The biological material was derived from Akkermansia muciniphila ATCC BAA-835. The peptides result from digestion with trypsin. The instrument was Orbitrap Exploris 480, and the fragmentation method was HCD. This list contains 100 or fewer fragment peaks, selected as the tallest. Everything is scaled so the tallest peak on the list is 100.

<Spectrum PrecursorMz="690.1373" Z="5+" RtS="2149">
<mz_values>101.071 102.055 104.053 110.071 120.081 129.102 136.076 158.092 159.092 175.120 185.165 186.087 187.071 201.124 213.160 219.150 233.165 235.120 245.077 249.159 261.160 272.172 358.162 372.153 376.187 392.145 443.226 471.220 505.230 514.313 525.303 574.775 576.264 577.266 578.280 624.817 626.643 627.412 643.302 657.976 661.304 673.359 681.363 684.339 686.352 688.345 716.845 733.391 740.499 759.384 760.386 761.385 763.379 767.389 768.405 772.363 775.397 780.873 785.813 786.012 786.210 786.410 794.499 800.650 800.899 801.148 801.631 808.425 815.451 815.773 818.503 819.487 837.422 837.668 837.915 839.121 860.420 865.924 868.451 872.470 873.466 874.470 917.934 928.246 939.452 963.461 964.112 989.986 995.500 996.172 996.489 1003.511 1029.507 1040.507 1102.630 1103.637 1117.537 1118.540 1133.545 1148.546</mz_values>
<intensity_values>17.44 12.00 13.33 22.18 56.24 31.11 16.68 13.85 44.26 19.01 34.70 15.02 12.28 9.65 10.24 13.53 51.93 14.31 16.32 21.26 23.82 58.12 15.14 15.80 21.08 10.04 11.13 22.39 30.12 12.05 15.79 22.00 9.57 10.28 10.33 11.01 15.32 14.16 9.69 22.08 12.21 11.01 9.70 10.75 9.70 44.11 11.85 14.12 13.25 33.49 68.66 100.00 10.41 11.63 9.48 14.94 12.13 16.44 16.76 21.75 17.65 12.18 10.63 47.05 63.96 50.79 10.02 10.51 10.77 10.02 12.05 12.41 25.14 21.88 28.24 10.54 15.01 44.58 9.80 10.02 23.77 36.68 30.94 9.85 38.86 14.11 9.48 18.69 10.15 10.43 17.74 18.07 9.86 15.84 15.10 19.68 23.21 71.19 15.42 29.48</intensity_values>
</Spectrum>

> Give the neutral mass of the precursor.
Using (m/z − 1.00728) × 5, the mass is 3445.650 Da.

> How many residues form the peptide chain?
Number of residues: 31.

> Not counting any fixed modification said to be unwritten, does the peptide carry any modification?
None to report.

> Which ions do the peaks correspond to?
y1 175.12, y10 1148.55, y10++ 574.78, y11++ 643.30, y12++ 716.85, y13++ 780.87, y14++ 837.42, y15++ 865.92, y16++ 939.45, y16+++ 626.64, y17++ 989.99, y18++ 1040.51, y20++ 1133.55, b2 186.09, b4 372.15, b5 471.22, b10 995.50, b28+++ 1029.51, y13-NH3++ 772.36, a2 158.09, a5 443.23, int PVSLQ 525.30, imm(Q) 101.07, imm(E) 102.06, imm(H) 110.07, imm(F) 120.08, imm(W) 159.09

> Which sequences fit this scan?
NAEGVPVSLQWGETTFGIQFHPEVTHSHEGR [99%]
Probably co-isolated: LFDEIAPLCAER (2+), giving b2 261.16, b3 376.19, b4 505.23, y6 688.35, y7 759.38, b7 786.41, y8 872.47